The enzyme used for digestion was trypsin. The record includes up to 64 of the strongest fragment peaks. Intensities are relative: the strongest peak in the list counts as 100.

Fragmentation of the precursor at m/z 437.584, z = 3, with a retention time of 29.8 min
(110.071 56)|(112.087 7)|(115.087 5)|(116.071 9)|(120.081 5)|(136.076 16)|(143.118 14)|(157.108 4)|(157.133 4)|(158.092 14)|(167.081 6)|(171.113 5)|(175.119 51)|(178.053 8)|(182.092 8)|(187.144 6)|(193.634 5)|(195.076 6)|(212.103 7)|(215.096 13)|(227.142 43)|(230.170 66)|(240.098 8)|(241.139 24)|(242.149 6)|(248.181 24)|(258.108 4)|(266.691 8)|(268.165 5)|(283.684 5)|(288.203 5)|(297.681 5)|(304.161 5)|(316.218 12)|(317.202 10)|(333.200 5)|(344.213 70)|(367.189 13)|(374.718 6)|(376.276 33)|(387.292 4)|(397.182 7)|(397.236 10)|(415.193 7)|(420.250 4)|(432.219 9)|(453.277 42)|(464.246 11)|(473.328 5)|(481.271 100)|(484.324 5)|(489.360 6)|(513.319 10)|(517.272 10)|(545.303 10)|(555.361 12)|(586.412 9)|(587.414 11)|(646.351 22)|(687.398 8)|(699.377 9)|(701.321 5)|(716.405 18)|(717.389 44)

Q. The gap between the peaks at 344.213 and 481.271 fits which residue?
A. The observed gap, 137.058, agrees with the residue mass of histidine (H), 137.059.

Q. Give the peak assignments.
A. 110.071 is immonium H; 112.087 is immonium R-NH3; 157.108 is y1-H2O; 158.092 is y1-NH3; 175.119 is y1; 230.170 is whole tag; 240.098 is int. QE-H2O; 241.139 is b2²⁺; 242.149 is int. LQ; 258.108 is int. QE; 297.681 is b3²⁺; 304.161 is y2; 316.218 is a1; 333.200 is b4²⁺; 344.213 is b1; 374.718 is b5-H2O²⁺; 415.193 is y3-NH3; 432.219 is y3; 453.277 is a2; 464.246 is b2-NH3; 481.271 is b2; 545.303 is y4; 646.351 is y5; 699.377 is y6-H2O; 717.389 is y6

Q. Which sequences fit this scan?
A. (+229.16)-NHIATLQER
Chance of being right: 99%